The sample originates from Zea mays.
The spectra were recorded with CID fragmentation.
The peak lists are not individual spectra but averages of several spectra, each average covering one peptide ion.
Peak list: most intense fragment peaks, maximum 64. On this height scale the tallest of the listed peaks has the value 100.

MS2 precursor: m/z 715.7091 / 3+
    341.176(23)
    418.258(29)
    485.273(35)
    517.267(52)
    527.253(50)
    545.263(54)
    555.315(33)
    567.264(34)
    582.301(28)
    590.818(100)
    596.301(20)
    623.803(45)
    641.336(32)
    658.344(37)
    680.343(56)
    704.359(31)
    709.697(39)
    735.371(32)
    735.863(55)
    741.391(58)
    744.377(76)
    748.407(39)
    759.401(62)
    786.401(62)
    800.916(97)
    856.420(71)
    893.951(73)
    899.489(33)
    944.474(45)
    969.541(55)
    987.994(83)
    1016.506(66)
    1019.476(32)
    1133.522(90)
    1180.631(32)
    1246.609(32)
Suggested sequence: LGSTWIQLINYDWHATVK [near certain]
Calculated monoisotopic mass: 2144.1055 Da
Matched intensity: 76%
Peak annotations: y13(2+) at 800.916, y9 at 1133.522, y16(2+) at 987.994, y12(2+) at 744.377, y14(2+) at 893.951, y7 at 856.420, y17(2+) at 1016.506, b7 at 786.401, y6 at 741.391, y11(2+) at 680.343, y12-17(2+) at 735.863, b5 at 545.263, a5 at 517.267, b5-18 at 527.253, y15(2+) at 944.474, y10(2+) at 623.803, parent-18(3+) at 709.697, b6 at 658.344, y9(2+) at 567.264, b8 at 899.489, y5 at 555.315, y8 at 1019.476, y12-18(2+) at 735.371, y10 at 1246.609, y4 at 418.258, b4-18 at 341.176